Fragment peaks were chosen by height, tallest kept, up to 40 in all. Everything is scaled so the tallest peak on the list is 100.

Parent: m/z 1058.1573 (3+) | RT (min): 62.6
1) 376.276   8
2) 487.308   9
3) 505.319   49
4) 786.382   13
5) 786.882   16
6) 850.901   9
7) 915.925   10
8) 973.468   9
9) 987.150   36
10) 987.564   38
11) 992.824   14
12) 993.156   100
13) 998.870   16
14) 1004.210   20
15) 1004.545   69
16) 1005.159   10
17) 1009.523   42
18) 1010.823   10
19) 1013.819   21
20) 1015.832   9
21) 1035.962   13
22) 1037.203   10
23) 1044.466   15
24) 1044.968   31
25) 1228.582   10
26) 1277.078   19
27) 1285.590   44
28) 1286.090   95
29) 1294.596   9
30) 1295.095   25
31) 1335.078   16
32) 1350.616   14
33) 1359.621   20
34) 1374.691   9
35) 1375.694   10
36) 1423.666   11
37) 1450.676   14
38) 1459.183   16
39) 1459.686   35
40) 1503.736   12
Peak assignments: 376.276 [y1] | 487.308 [y2-H2O] | 505.319 [y2] | 786.382 [y11-H3PO4++] | 786.882 [y11-H3PO4++ isotope] | 850.901 [y12-H3PO4++] | 987.564 [b5] | 1044.466 [y15-H3PO4++] | 1044.968 [y15-H3PO4++ isotope] | 1285.590 [b18-H3PO4++] | 1286.090 [b18-H3PO4++ isotope] | 1374.691 [b8] | 1375.694 [b8 isotope] | 1503.736 [b9]
Peptide candidates:
  [TMT6plex]-GNNK[TMT6plex]DEEEETYFS[Phospho]GREEDEK[TMT6plex], moderate, 75%
  [TMT6plex]-GNNK[TMT6plex]DEEEET[Phospho]YFSGREEDEK[TMT6plex], very low, 15%
Observed mass: 3171.450 Da

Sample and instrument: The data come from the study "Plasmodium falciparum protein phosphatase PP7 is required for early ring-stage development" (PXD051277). The origin of the sample is Plasmodium falciparum 3D7. Sample conditions: strain: 3D7 DiCre PP7-HA:loxP; material: schizonts (saponin-lysed parasite pellet); medium: RPMI 1640 with Albumax II in human erythrocytes; extract: SMOAC phosphopeptide enrichment, basic reversed-phase fractionation; tmt channels: vehicle (DMSO) vs rapamycin-induced PP7 disruption, 5 each; fraction: fraction 4. Proteolysis: trypsin. The instrument in this experiment was Orbitrap Eclipse; ions were fragmented by CID.